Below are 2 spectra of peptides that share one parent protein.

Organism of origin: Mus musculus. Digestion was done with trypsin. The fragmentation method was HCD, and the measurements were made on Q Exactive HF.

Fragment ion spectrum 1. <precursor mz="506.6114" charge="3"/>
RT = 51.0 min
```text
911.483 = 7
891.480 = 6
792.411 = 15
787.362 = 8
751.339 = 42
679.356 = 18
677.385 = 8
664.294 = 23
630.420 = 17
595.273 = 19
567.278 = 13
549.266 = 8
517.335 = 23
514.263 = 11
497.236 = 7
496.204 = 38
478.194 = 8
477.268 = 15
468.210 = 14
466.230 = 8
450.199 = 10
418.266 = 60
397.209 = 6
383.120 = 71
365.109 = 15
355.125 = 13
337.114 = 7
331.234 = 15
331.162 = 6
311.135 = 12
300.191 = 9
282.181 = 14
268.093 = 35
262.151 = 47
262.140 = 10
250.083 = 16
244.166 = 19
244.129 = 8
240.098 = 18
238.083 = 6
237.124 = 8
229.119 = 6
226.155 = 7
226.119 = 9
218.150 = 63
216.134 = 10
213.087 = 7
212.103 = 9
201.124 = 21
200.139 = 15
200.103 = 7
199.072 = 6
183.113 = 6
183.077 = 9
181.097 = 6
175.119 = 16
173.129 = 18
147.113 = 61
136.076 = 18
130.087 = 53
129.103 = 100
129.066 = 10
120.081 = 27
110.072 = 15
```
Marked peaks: y1-H2O at 129.103 | y1-NH3 at 130.087 | y1 at 147.113 | a2 at 216.134 | b2-H2O at 226.119 | b2 at 244.129 | y2 at 262.140 | y4 at 477.268 | b5-NH3 at 497.236 | b5 at 514.263 | y6 at 677.385 | y7 at 792.411 | y8 at 891.480
Likeliest peptide: DKAQAIVDSISKDK
Est. probability: 0.99

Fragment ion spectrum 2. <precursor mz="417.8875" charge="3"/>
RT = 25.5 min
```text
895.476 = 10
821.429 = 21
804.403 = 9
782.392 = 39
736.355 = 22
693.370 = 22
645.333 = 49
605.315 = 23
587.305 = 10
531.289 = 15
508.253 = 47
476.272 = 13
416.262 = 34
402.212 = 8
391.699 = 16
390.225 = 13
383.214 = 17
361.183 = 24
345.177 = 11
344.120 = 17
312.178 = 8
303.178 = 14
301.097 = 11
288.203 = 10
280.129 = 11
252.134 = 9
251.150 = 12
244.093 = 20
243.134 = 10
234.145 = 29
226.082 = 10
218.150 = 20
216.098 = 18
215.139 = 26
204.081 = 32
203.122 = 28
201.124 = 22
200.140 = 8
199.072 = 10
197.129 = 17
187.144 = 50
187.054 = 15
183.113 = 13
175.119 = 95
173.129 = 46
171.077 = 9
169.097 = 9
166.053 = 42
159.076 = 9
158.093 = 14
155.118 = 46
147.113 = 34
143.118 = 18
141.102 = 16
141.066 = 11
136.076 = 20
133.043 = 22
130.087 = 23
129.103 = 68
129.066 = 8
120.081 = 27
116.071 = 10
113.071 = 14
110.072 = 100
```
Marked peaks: imm. H at 110.072 | y1-NH3 at 158.093 | y1 at 175.119 | a2 at 200.140 | y2 at 303.178 | b6++ at 361.183 | y6++ at 391.699 | y3 at 416.262 | y4 at 531.289 | y5 at 645.333 | y6 at 782.392 | y7 at 895.476
Likeliest peptide: INELHNDLQR
Est. probability: 0.98

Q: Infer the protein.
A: Dynein axonemal heavy chain 5 (Dnah5, Q8VHE6).